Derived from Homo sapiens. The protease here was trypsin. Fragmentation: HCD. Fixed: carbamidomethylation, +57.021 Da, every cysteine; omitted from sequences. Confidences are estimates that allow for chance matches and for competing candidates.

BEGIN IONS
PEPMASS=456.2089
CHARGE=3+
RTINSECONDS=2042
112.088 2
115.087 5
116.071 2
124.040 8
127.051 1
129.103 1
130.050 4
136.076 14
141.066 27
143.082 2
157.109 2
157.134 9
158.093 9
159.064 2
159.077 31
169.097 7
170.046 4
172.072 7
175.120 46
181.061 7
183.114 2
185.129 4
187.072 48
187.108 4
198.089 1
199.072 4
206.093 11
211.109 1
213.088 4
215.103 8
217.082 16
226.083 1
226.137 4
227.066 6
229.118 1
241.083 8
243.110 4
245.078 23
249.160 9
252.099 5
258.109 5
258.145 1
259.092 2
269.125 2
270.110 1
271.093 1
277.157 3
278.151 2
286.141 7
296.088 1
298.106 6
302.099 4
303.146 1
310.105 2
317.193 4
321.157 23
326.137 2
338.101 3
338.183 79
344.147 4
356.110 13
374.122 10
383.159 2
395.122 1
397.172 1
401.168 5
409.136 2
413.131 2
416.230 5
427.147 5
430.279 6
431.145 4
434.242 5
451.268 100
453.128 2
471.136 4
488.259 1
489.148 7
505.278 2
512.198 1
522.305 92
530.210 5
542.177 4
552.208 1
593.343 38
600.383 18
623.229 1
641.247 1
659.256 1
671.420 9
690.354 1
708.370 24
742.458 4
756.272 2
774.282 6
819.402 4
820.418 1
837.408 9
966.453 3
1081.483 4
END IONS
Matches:
* GEVDEEDAALYR (near certain)
PTMs: none
Molecular formula: C57H87N15O24
Calculated mass: 1365.6048 Da
Precursor mass error: +0.0 ppm
Matched intensity: 78%
Bonds covered: 10 of 11
Protein: Chaperone Ric-8A (RIC8A, Q9NPQ8)
Protein's organism: Homo sapiens
Neutral mass: 1365.605 Da
Order taken from the database: G1-E2
What each peak is:
| m/z | ion |
|---|---|
| 112.088 | immonium R-17 |
| 115.087 | internal-AA-28 |
| 136.076 | immonium Y |
| 143.082 | internal-AA |
| 157.109 | y1-18 |
| 157.134 | internal-AL-28 |
| 158.093 | y1-17 |
| 159.077 | a2 |
| 175.120 | y1 |
| 185.129 | internal-AL |
| 187.072 | b2 |
| 187.108 | internal-VD-28 |
| 211.109 | internal-EV-18 |
| 215.103 | internal-VD |
| 217.082 | internal-DE-28 |
| 226.137 | y3^2 |
| 227.066 | internal-DE-18 |
| 229.118 | internal-EV |
| 241.083 | internal-EE-18 |
| 245.078 | internal-DE |
| 249.160 | internal-LY-28 |
| 258.109 | internal-DAA |
| 258.145 | a3 |
| 259.092 | internal-EE |
| 277.157 | internal-LY |
| 286.141 | b3 |
| 321.157 | y2-17 |
| 326.137 | internal-EVD-18 |
| 338.183 | y2 |
| 344.147 | internal-EVD |
| 356.110 | internal-DEE-18 |
| 374.122 | internal-DEE |
| 383.159 | b4-18 |
| 401.168 | b4 |
| 434.242 | y3-17 |
| 451.268 | y3 |
| 489.148 | internal-DEED |
| 505.278 | y4-17 |
| 512.198 | b5-18 |
| 522.305 | y4 |
| 530.210 | b5 |
| 593.343 | y5 |
| 641.247 | b6-18 |
| 659.256 | b6 |
| 690.354 | y6-18 |
| 708.370 | y6 |
| 756.272 | b7-18 |
| 774.282 | b7 |
| 819.402 | y7-18 |
| 837.408 | y7 |
| 966.453 | y8 |
| 1081.483 | y9 |